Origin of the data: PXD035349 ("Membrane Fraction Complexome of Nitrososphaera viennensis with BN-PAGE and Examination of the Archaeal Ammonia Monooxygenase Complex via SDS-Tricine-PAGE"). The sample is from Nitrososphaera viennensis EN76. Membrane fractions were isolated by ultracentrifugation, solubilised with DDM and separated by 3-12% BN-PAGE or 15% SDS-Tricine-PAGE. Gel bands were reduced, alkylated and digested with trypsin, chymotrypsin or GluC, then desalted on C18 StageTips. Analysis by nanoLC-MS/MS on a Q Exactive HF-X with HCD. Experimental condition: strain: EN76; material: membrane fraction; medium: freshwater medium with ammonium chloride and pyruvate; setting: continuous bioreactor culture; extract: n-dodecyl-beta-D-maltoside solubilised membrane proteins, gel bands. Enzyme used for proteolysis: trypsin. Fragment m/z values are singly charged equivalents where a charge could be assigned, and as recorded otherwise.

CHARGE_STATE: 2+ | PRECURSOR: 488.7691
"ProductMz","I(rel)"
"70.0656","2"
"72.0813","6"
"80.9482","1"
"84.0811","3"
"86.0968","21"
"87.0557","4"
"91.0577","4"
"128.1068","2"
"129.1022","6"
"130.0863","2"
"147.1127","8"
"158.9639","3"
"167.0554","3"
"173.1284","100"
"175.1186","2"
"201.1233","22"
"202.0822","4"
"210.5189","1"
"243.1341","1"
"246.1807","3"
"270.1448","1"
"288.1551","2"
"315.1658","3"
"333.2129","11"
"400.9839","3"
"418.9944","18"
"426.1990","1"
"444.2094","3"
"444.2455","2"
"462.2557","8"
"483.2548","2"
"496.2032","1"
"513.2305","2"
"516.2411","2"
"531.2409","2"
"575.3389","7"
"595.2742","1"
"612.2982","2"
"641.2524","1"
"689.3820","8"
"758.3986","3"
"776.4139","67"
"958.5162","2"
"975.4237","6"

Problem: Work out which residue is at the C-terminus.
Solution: The residue is lysine (K).

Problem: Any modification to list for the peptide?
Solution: Negative.

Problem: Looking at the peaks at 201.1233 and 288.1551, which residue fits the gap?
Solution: That is a gap of 87.0318, so it matches serine (S) (residue mass 87.0320).

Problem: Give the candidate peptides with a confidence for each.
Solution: SLSNLESVK
Est. probability: 0.99
Other contenders: none

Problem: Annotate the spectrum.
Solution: 72.0813 -> imm(V), 84.0811 -> imm(K-NH3), 86.0968 -> imm(L/I), 87.0557 -> imm(N), 129.1022 -> y1-H2O, 130.0863 -> y1-NH3, 147.1127 -> y1, 173.1284 -> a2, 201.1233 -> b2, 202.0822 -> internal SN, 243.1341 -> internal LE, 246.1807 -> y2, 270.1448 -> b3-H2O, 288.1551 -> b3, 315.1658 -> internal LSN, 333.2129 -> y3, 444.2094 -> internal SNLE, 444.2455 -> y4-H2O, 462.2557 -> y4, 575.3389 -> y5, 689.3820 -> y6, 758.3986 -> y7-H2O, 776.4139 -> y7

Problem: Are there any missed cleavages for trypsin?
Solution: Count: 0.

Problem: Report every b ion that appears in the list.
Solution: b2 and b3.

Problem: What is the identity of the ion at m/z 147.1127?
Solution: The peak at m/z 147.1127 is y1: the last residue (K), charge 1+.

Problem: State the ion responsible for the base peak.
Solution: The ion at m/z 173.1284 is a2, corresponding to the first 2 residues (SL), charge 1+, minus CO.